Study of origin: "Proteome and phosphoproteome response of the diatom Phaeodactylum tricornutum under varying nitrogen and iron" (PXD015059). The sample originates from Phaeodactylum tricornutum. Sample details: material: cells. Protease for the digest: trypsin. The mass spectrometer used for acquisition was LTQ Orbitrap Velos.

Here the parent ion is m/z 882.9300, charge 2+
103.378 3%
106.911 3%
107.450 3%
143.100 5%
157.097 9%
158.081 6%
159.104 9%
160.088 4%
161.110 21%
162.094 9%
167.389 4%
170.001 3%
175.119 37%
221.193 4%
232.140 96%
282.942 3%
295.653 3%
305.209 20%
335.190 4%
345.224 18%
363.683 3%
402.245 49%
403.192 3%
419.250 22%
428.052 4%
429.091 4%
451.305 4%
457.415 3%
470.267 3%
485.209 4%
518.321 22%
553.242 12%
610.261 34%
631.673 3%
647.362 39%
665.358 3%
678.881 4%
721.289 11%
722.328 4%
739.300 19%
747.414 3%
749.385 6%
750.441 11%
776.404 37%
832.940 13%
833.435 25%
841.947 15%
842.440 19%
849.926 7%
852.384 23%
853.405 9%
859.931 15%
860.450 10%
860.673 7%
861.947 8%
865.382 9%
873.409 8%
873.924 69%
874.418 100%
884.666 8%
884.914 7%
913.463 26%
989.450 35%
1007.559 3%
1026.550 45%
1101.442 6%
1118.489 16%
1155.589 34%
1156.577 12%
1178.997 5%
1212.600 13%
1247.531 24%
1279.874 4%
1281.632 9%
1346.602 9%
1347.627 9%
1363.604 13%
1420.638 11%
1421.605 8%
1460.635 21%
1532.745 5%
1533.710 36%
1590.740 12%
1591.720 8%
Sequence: [iTRAQ8plex]-NVEEHLEGC[Trioxidation]GLGR
How sure: 0.90
Modifications: an iTRAQ 8-plex tag on the N-terminus and trioxidation on C9; Molecular formula: C64[13C]7H117N22[15N]O27S; Share of listed intensity explained: 67%; Backbone bonds with an ion: 12 of 12; Source protein: ABC transporter domain-containing protein (PHATRDRAFT_27838, B7G0T6); Protein's organism: Phaeodactylum tricornutum
Annotation: 175.119 (y1); 232.140 (y2); 345.224 (y3); 402.245 (y4); 553.242 (y5); 610.261 (y6); 739.300 (y7); 852.384 (y8); 989.450 (y9); 1118.489 (y10); 1247.531 (y11); 1346.602 (y12); 419.250 (b1); 518.321 (b2); 647.362 (b3); 776.404 (b4); 913.463 (b5); 1026.550 (b6); 1155.589 (b7); 1212.600 (b8); 1363.604 (b9); 1420.638 (b10); 1533.710 (b11); 1590.740 (b12); 721.289 (y7-H2O); 1101.442 (y10-NH3); 873.924 (prec-H2O²⁺); 874.418 (prec-NH3²⁺)